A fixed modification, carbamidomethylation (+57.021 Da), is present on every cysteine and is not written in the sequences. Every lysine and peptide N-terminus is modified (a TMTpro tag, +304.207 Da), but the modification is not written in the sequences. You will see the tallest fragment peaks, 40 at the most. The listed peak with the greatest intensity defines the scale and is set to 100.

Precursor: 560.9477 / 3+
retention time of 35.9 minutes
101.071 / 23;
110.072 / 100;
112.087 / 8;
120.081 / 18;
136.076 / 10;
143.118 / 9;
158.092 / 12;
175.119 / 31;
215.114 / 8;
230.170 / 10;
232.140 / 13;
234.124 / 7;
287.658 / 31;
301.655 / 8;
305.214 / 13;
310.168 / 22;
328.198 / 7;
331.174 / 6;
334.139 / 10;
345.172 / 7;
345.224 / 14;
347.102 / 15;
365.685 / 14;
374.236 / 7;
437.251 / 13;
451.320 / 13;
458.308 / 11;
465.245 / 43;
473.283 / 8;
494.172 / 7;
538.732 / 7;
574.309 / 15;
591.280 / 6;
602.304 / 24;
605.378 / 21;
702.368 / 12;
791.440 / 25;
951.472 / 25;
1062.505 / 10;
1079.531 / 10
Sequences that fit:
* CHQCGEFIIGR, confident
Elemental formula: C65[13C]7H114N20[15N]2O20S2
Calculated mass: 1679.8197 Da
Mass error: +1.0 ppm
Explained intensity: 79%
Bond coverage: 9 of 10
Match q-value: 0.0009
Neutral mass: 1679.821 Da
Termini: one end was not made by the enzyme
Order not fixed by the main ion series: G5-E6
Annotation:
101.071  Q immonium
110.072  H immonium
112.087  R-17 immonium
120.081  F immonium
158.092  y1-17
175.119  y1
215.114  y2-17
232.140  y2
301.655  b2(2+)
305.214  tag ion
328.198  y3-17
334.139  internal GEF
345.224  y3
347.102  internal CGE
365.685  b3(2+)
437.251  a1
458.308  y4
465.245  b1
494.172  internal CGEF
538.732  b6(2+)
574.309  a2
602.304  b2
605.378  y5
702.368  a3
791.440  y7
951.472  y8
1062.505  y9-17
1079.531  y9

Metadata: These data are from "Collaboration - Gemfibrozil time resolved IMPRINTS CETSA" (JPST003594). The sample was sourced from Homo sapiens. The sample: strain: PC3; fraction: 7. Digestion: trypsin. The instrument in this experiment was Q Exactive; ions were fragmented by HCD.